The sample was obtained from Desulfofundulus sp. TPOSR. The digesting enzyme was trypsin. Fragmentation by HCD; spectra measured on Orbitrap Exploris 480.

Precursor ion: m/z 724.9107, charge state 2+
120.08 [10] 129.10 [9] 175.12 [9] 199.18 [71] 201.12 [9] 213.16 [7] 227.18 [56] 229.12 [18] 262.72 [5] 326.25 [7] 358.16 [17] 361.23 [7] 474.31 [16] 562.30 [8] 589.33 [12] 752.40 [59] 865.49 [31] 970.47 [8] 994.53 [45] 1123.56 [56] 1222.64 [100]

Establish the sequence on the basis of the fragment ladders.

The 2+ precursor ion, m/z 724.9107, has neutral mass 1447.807 Da.

y series, read from the C-terminus, beginning at water plus a proton (19.018):
y1 175.12: +156.10 = R
y3 361.23: +186.11 = a gap (could be S + V, in either order)
y4 474.31: +113.08 = L/I
y5 589.33: +115.02 = D
y6 752.40: +163.07 = Y
y7 865.49: +113.09 = L/I
y8 994.53: +129.04 = E
y9 1123.56: +129.03 = E
y10 1222.64: +99.08 = V
From the last y ion to the intact peptide (MH+): 226.17 = a gap consistent with L/I + L/I

Take a proton (1.007) as the start and read the b series from the N-terminus:
b2 227.18: +226.17 = a gap consistent with L/I + L/I
b3 326.25: +99.07 = V

Together the steps give (226.17 Da)VEELYDL(186.11 Da)R, with each open stretch written as its mass. Any L could be I.

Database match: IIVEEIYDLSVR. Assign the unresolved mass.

- II: calculated 226.168, observed 226.17
- SV: calculated 186.100, observed 186.11
Peptide mass: 1447.792 Da (calculated).

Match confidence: 99%
Assigned peaks: y1 at 175.12, y3 at 361.23, y4 at 474.31, y5 at 589.33, y6 at 752.40, y7 at 865.49, y8 at 994.53, y9 at 1123.56, y10 at 1222.64, b2 at 227.18, b3 at 326.25, a2 at 199.18, LS internal at 201.12, IV internal at 213.16, VE internal at 229.12, VEE internal at 358.16